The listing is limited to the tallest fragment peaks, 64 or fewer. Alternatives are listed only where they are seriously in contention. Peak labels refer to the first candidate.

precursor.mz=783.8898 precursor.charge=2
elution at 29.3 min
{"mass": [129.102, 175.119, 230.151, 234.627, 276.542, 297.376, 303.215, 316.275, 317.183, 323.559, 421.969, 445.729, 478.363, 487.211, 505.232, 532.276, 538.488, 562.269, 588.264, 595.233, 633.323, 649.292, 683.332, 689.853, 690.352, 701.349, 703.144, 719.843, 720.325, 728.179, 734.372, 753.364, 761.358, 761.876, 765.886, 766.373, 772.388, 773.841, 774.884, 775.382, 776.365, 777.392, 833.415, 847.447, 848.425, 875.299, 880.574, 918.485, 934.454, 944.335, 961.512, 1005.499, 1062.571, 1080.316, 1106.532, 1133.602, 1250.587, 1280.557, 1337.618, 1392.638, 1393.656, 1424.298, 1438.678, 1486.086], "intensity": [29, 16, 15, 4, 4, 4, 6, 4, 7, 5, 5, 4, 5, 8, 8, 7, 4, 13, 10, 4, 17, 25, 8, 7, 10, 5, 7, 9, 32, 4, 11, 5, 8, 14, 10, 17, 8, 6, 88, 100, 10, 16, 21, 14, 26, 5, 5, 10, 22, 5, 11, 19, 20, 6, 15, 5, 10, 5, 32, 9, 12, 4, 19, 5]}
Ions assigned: 175.119 is y1+ | 505.232 is y4+ | 562.269 is y5+ | 649.292 is y6+ | 720.325 is y7+ | 833.415 is y8+ | 934.454 is y9+ | 1005.499 is y10+ | 1106.532 is y11+ | 1250.587 is y13+ | 1337.618 is y14+ | 1438.678 is y15+ | 719.843 is y15++ | 230.151 is b2+ | 317.183 is b3+ | 633.323 is b7+ | 734.372 is b8+ | 847.447 is b9+ | 918.485 is b10+ | 1392.638 is b15+ | 774.884 is prec-H2O++ | 775.382 is prec-NH3++
Putative peptide: KTSGSTATLASGSQDR
Match probability: 99%
Modifications: none | Elemental formula: C61H107N21O27 | Calculated mass: 1565.7645 Da | Error: +0.3 ppm | Matched intensity: 60% | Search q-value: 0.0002 | Precursor neutral mass: 1565.765 Da

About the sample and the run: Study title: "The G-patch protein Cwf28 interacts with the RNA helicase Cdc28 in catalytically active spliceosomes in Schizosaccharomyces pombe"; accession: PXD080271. This sample is of Schizosaccharomyces pombe origin. Recorded for this sample: strain: h- cwf28-TAP::KanMX4; genotype: Cwf28 C-terminally TAP-tagged; material: tandem affinity purification eluate from cells; treatment: bait: Cwf28-TAP; medium: YE + 5S, 32 °C; extract: tandem affinity purification, tryptic digest. The sample was digested using trypsin. How were the spectra acquired? On LTQ Orbitrap Elite, using HCD.